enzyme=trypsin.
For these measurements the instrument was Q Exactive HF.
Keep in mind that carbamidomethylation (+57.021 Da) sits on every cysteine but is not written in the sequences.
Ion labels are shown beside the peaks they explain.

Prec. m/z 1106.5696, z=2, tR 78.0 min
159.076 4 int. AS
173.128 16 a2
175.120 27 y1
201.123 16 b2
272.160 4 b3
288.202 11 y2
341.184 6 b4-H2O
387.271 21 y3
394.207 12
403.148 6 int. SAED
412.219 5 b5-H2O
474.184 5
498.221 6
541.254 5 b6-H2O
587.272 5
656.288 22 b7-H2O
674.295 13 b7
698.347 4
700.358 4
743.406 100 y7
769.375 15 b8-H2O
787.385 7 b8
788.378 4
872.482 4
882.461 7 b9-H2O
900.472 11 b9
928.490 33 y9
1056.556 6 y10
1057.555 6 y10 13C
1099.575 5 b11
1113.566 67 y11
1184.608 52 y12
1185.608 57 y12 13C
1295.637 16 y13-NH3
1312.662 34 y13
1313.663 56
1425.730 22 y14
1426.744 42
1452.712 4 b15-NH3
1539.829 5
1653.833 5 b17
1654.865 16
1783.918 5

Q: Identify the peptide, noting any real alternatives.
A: SIASAEDLLQAGQGQPSGDVLR
Match confidence: very strong, 99%
Next best: none

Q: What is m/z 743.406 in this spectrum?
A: At m/z 743.406: y7, corresponding to the last 7 residues (PSGDVLR), charge 1+.

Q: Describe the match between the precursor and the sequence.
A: Calculated m/z 1106.5638 implies an error of +5.2 ppm.

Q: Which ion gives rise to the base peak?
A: mz=743.406; ion=y7; description=the last 7 residues (PSGDVLR), charge 1+